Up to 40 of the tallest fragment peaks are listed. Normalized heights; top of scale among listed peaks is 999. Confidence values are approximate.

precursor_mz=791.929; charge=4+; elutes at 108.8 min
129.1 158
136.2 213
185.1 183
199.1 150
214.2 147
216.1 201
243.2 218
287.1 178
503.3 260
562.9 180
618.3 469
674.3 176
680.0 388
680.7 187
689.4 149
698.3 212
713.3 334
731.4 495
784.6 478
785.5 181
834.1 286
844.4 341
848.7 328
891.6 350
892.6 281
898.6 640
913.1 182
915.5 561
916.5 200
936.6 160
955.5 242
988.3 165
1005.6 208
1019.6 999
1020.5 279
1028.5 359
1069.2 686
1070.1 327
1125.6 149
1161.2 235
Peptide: RAEITPANADTVTREAVNQVIALLDSGALR, 0.90
Chemical formula: C134H230N42O46; Share of listed intensity explained: 59%; Cleavages seen: 11 of 29; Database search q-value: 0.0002; Order taken from the database: R1-T13, R14-A16, S26-R30
Fragment matches:
y5: 503.3
y6: 618.3
y7: 731.4
y8: 844.4
y9: 915.5
y10: 1028.5
y17++: 913.1
b16++: 848.7
b17++: 898.6
b18++: 955.5
b19++: 1019.6
b19+++: 680.0
b20++: 1069.2
b21++: 1125.6
b22++: 1161.2
a1: 129.1
b20+++ or y7-H2O: 713.3
y9 isotope: 916.5

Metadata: Proteolysis was carried out with trypsin. Note that the data were acquired on Orbitrap Fusion with HCD fragmentation. Expect fragment mass errors of up to 0.5 m/z.